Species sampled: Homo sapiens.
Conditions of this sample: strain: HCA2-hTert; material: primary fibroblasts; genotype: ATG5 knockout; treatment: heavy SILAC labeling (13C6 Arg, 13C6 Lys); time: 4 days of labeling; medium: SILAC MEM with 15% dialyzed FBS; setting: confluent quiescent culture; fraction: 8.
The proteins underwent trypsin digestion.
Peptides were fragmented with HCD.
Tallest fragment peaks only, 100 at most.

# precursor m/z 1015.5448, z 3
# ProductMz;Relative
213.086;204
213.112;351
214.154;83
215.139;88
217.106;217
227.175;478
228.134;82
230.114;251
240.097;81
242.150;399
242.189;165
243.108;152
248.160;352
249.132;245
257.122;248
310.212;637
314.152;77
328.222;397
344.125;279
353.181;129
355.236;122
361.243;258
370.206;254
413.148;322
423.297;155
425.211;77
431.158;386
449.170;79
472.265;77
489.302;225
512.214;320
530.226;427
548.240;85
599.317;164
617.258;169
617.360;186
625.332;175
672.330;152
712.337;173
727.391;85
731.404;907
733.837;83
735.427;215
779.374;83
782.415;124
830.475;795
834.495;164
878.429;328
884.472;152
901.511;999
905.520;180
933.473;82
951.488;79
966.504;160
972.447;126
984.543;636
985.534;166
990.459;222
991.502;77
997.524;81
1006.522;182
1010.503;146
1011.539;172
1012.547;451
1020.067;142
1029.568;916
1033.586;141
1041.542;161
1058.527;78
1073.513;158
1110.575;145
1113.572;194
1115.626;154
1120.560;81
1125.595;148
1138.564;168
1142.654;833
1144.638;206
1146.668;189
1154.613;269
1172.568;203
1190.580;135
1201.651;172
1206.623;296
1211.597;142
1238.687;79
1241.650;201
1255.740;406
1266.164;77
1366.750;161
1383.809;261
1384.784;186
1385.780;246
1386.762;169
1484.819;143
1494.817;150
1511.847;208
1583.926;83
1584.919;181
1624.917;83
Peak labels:
m/z 248.160: y2
m/z 361.243: y3
m/z 489.302: y4
m/z 617.360: y5
m/z 731.404: y6
m/z 830.475: y7
m/z 901.511: y8
m/z 1029.568: y9
m/z 1142.654: y10
m/z 1255.740: y11
m/z 1383.809: y12
m/z 1511.847: y13
m/z 1624.917: y14
m/z 449.170: b4
m/z 548.240: b5
m/z 990.459: b9
m/z 1190.580: b11
m/z 884.472: y8-NH3
m/z 1011.539: y9-H2O
m/z 1012.547: y9-NH3
m/z 1366.750: y12-NH3
m/z 1494.817: y13-NH3
m/z 213.086: b2-H2O
m/z 344.125: b3-H2O
m/z 431.158: b4-H2O
m/z 530.226: b5-H2O
m/z 617.258: b6-H2O
m/z 972.447: b9-H2O
m/z 1073.513: b10-H2O
m/z 1172.568: b11-H2O
m/z 214.154: internal QL-CO
m/z 215.139: internal LT
m/z 227.175: internal LL
m/z 228.134: internal LN
m/z 230.114: internal QT
m/z 242.150: internal QL
m/z 243.108: internal NQ
m/z 355.236: internal QLL
m/z 370.206: internal QLQ
Proposed peptide: ETMSVSLNQTVTQLQQLLQAVNQQLTK as its M+1 isotope (confidence 0.90)
Monoisotopic mass: 3042.6019 Da; Matched intensity: 52%; Bonds covered: 17 of 26; Protein's organism: Homo sapiens; Residues the ladder does not order: E1-S4, S6-Q9, T10-V11, T12-Q13, T26-K27